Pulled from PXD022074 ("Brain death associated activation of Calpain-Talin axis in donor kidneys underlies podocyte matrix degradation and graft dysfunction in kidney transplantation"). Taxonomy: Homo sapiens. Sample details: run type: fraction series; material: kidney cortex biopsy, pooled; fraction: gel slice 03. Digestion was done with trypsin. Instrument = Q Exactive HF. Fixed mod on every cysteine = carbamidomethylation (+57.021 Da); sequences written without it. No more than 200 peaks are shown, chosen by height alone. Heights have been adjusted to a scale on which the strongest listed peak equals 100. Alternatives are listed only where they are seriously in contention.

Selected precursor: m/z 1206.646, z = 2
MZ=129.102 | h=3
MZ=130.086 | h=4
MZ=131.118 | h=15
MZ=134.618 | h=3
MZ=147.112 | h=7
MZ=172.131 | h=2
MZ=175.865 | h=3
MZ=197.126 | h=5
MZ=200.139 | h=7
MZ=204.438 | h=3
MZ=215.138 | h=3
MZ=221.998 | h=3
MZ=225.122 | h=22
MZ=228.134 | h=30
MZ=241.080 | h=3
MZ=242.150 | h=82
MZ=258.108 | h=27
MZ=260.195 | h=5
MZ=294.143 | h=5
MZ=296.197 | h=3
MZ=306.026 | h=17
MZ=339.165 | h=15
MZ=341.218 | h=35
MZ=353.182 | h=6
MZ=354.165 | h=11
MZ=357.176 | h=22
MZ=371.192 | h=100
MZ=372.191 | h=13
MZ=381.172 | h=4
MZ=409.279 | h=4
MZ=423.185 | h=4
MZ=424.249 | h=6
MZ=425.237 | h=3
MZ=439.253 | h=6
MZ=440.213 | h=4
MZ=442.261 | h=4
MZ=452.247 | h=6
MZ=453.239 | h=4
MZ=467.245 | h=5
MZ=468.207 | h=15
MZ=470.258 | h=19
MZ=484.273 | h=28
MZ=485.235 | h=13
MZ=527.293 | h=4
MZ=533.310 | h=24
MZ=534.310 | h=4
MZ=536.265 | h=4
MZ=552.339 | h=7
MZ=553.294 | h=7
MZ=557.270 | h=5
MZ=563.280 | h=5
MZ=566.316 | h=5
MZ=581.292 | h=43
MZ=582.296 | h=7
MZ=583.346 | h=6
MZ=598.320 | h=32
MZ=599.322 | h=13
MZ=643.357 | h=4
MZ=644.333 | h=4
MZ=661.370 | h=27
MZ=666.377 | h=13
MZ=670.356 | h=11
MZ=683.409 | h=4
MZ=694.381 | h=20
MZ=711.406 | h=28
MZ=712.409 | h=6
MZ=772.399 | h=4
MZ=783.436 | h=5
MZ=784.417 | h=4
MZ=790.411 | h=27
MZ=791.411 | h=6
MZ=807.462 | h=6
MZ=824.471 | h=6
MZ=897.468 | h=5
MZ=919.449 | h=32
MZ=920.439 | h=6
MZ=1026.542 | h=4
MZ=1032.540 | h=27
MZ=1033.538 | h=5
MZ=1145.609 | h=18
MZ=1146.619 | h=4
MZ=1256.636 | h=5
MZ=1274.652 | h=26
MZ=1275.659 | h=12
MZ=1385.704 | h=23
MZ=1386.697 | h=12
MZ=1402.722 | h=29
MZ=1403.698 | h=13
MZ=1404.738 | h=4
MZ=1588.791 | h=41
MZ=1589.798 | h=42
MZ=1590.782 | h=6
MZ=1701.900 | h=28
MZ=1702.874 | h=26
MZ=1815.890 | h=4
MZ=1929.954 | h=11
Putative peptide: LQEINILWQELLEEQCLLK
Assignment confidence: 0.99
Other possibilities: none
Backbone bonds with an ion: 16 of 18
Organism: Homo sapiens
Marked peaks: {"129.10": "y1-H2O", "130.09": "y1-NH3", "147.11": "y1", "200.14": "internal IN-CO", "225.12": "b2-NH3", "228.13": "internal IN", "242.15": "b2", "258.11": "internal QE", "260.20": "y2", "339.17": "internal EIN-H2O", "341.22": "internal INI", "353.18": "b3-H2O", "354.17": "b3-NH3", "357.18": "internal EIN", "371.19": "b3", "467.25": "b4-NH3", "470.26": "internal EINI", "484.27": "b4", "485.24": "internal QEIN", "527.29": "internal NILW", "533.31": "y4", "534.31": "y4 M+1", "557.27": "internal LWQE", "581.29": "b5-NH3", "582.30": "b5-NH3 M+1", "598.32": "b5", "599.32": "b5 M+1", "644.33": "y5-NH3", "661.37": "y5", "683.41": "a6", "694.38": "b6-NH3", "711.41": "b6", "712.41": "b6 M+1", "772.40": "y6-H2O", "790.41": "y6", "791.41": "y6 M+1", "807.46": "b7-NH3", "824.47": "b7", "919.45": "y7", "1032.54": "y8", "1033.54": "y8 M+1", "1145.61": "y9", "1146.62": "y9 M+1", "1256.64": "y10-H2O", "1274.65": "y10", "1275.66": "y10 M+1", "1385.70": "y11-NH3", "1386.70": "y11-NH3 M+1", "1402.72": "y11", "1588.79": "y12", "1589.80": "y12 M+1", "1701.90": "y13"}